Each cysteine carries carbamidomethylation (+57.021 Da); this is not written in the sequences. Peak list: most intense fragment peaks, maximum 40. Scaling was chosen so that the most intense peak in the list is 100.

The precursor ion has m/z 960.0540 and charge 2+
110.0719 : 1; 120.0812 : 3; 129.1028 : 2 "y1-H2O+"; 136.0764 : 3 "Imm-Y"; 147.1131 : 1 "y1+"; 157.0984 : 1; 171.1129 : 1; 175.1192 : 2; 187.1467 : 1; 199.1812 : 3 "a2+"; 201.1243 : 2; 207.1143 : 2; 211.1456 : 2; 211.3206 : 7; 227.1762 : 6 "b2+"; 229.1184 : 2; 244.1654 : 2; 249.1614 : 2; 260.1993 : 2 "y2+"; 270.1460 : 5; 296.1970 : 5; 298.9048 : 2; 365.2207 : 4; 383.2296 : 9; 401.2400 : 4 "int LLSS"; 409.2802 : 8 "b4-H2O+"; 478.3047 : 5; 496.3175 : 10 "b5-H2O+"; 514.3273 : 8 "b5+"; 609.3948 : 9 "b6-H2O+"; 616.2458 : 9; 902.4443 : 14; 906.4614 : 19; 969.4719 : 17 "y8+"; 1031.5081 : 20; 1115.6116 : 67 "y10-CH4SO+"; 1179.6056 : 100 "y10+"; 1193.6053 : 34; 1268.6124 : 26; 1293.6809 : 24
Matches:
* LLLSSILPLYGDM[Oxidation]NLLK | probable
Modifications: oxidation on M13; Monoisotopic mass: 1918.0849 Da; Share of listed intensity explained: 54%; Bond coverage: 6 of 16; Order not shown by the fragments: L3-S5, P8-L9, Y10-L15

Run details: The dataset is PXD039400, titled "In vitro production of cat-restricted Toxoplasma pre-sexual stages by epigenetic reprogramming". Species listed for the study: Homo sapiens and Toxoplasma gondii RH. Recorded for this sample: strain: RH AP2XII-1 mAID / AP2XI-2 mAID; material: infected human foreskin fibroblast cells; genotype: AP2XII-1 and AP2XI-2 conditional double knockdown (auxin-inducible degron); treatment: indole-3-acetic acid (AP2 depletion); time: 48 h; medium: DMEM with 10% fetal bovine serum. Protease: trypsin. Instrument: Q Exactive HF.